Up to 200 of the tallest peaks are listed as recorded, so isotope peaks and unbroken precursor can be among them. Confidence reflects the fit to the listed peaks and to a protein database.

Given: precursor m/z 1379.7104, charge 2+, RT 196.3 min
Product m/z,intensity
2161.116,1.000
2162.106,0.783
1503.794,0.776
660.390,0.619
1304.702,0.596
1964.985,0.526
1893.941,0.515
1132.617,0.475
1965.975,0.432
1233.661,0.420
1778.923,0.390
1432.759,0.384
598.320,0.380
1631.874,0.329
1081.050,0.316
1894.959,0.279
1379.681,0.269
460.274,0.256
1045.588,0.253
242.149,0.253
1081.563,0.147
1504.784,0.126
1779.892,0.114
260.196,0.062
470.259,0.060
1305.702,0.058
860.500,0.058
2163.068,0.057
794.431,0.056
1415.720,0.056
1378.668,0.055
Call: AVALDQPVADFQAQATSGQTVSLAELK [99%]
Formula: C120H196N32O42
Mass error: -4.4 ppm
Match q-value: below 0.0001
Protein: thioredoxin-dependent peroxiredoxin (PP_1235, Q88NH4)
Species: Pseudomonas putida
Observed mass: 2757.406 Da
Residues the ladder does not order: A1-A3, L4-D5, P7-V8, F11-Q12, G18-Q19, T20-V21, S22-L23, A24-E25, L26-K27
Peaks accounted for: 242.149 is b3, 260.196 is y2, 460.274 is y4, 470.259 is b5, 598.320 is b6, 660.390 is y6, 794.431 is b8, 860.500 is y8, 1045.588 is y10, 1081.050 is y21 2+, 1132.617 is y11, 1233.661 is y12, 1304.702 is y13, 1305.702 is y13 M+1, 1415.720 is y14-NH3, 1432.759 is y14, 1503.794 is y15, 1778.923 is y17, 1893.941 is y18, 1894.959 is y18 M+1, 1964.985 is y19, 1965.975 is y19 M+1, 2161.116 is y21, 2162.106 is y21 M+1

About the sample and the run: The sample under study is from Pseudomonas putida KT2440. Experimental condition: strain: PaW85 (KT2440 isogenic); material: whole cells; genotype: truA deletion; medium: M9 glucose + casamino acids; time: mid-log phase. Enzymatic digestion was performed using trypsin. The data come from LTQ Orbitrap XL.